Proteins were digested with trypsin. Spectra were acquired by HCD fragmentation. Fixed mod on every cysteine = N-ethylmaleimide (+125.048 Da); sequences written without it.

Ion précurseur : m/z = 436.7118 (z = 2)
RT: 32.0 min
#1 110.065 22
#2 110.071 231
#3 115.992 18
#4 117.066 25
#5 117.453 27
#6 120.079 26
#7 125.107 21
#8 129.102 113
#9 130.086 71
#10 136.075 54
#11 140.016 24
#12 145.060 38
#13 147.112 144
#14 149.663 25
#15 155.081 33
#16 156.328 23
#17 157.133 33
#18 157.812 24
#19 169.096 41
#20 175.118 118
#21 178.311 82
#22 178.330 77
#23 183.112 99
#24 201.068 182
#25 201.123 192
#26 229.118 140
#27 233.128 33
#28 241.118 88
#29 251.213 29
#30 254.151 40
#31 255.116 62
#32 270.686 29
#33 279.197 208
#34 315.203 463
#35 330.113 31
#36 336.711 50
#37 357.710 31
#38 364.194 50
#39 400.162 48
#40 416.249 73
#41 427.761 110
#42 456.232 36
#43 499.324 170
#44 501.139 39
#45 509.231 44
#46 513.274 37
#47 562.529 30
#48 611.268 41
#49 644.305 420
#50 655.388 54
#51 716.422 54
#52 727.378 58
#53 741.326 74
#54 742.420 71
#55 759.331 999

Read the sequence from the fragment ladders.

The neutral mass is 871.409 Da for the 2+ precursor at m/z 436.7118.

y series, reading in from the C-terminus, initial value water plus a proton (19.018):
y1 147.112: +128.094 = K
y3 315.203: +168.091 = perhaps A + P (order unknown)
y4 416.249: +101.046 = T
y5 644.305: +228.056 = C(+125.05)
y6 759.331: +115.026 = D
From the last y ion to the intact peptide (MH+): 113.09 = L/I

Reading, N- to C-terminus: LDCT(168.091 Da)K (unresolved stretches are given as masses). Mass does not tell L from I, so L stands for either.

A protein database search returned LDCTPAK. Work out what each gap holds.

The gap of 168.091 is PA, calculated 168.090.
The whole peptide comes to 871.411 Da, against 871.409 measured.

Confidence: 99%
Annotation:
129.102 y1-H2O
130.086 y1-NH3
147.112 y1
169.096 int(PA)
201.123 a2
229.118 b2
315.203 y3
330.113 int(CT)
416.249 y4
644.305 y5
741.326 y6-H2O
759.331 y6